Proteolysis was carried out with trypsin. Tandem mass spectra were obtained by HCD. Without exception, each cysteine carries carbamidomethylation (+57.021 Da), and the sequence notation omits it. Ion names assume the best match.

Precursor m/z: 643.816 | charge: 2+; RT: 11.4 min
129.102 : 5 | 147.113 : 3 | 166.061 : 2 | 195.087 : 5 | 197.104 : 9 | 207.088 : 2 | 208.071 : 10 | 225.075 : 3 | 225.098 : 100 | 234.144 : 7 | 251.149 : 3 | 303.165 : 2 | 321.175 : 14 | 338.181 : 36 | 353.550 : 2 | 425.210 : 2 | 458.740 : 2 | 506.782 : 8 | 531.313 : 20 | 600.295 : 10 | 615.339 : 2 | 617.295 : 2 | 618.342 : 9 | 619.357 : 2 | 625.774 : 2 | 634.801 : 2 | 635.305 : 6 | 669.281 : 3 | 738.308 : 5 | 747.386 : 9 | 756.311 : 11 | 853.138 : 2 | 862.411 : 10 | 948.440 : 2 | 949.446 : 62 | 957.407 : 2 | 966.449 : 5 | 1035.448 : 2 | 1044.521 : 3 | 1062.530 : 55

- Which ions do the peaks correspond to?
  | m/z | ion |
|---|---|
| 129.10 | y1-H2O |
| 147.11 | y1 |
| 197.10 | a2 |
| 207.09 | b2-H2O |
| 225.10 | b2 |
| 234.14 | y2 |
| 251.15 | int. HI |
| 303.17 | y3-H2O |
| 321.18 | y3 |
| 338.18 | b3 |
| 425.21 | b4 |
| 531.31 | y5 |
| 600.30 | y11 2+ |
| 618.34 | y6 |
| 634.80 | parent-H2O 2+ |
| 635.31 | parent-NH3 2+ |
| 669.28 | b6 |
| 738.31 | b7-H2O |
| 747.39 | y7 |
| 756.31 | b7 |
| 862.41 | y8 |
| 948.44 | b9-H2O |
| 949.45 | y9 |
| 966.45 | b9 |
| 1044.52 | y10-H2O |
| 1062.53 | y10 |

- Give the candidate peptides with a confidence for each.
  SHISDQ(+0.98)SPLSSK - near certain, 99%

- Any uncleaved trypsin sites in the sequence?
  The peptide contains none.

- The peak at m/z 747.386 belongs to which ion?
  m/z 747.386 is labelled y7, which refers to the last 7 residues (QSPLSSK), charge 1+.

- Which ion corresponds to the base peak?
  m/z 225.098 is identified as b2, representing the first 2 residues (SH), charge 1+.

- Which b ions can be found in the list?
  b2, b3, b4, b6, b7 and b9.